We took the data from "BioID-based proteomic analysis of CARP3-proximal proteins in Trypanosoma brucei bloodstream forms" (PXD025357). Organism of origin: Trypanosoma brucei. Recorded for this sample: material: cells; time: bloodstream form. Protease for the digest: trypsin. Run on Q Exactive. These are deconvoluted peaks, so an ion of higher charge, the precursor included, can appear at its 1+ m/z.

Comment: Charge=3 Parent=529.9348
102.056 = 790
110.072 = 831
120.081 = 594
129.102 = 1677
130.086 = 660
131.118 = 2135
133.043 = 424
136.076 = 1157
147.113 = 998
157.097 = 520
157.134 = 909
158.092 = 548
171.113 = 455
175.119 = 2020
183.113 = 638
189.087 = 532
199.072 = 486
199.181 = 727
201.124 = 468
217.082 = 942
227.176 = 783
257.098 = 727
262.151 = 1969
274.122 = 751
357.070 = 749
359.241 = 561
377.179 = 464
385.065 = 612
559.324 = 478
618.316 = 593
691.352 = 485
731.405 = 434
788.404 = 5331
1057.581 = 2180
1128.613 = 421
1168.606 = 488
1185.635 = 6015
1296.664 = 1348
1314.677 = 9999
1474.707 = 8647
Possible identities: {"LC(cam)EGALRDNAEALR": "99%"}
Calculated mass: 1586.7835 Da
Mass error: -0.6 ppm
Cleavages seen: 8 of 13
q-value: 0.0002
Precursor neutral mass: 1586.783 Da
Stretches of unproven order: L6-N9, A10-E11, A12-L13
Assigned peaks: 1314.677 is y_12, 1474.707 is y_13, 1185.635 is y_11, 1057.581 is y_9, 175.119 is y_1, 1296.664 is y_12-H2O, 102.056 is immonium E, 274.122 is b_2, 359.241 is y_3, 158.092 is y_1-NH3, 1168.606 is y_11-NH3, 559.324 is y_5, 133.043 is immonium C(cam), 1128.613 is y_10